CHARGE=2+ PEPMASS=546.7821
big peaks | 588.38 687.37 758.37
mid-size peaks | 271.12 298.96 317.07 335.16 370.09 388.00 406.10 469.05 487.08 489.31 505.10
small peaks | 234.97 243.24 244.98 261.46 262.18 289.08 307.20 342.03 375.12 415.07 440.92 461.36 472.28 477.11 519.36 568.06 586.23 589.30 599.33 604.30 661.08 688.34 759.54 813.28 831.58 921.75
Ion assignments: y2 (262.18) | a2 (307.20) | b2-H2O (317.07) | b2 (335.16) | y3 (375.12) | b3-H2O (388.00) | b3 (406.10) | y8^2 (461.36) | y4-NH3 (472.28) | a4 (477.11) | b4-H2O (487.08) | y4 (489.31) | b4 (505.10) | b5-H2O (586.23) | y5 (588.38) | y5 13C (589.30) | b5 (604.30) | y6 (687.37) | y6 13C (688.34) | y7 (758.37) | y7 13C (759.54)
Proposed peptide: (+42.01)-EYAVVNLDK (prob. 0.75)

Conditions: Sample from Bacillus subtilis subsp. subtilis str. 168. The sample: strain: 168; material: cells; medium: LB; extract: anti-FLAG affinity pull-down, in-gel tryptic digest. The peptides result from digestion with trypsin. Which instrument? Q Exactive Plus. Fragment m/z values are accurate only to about 0.5.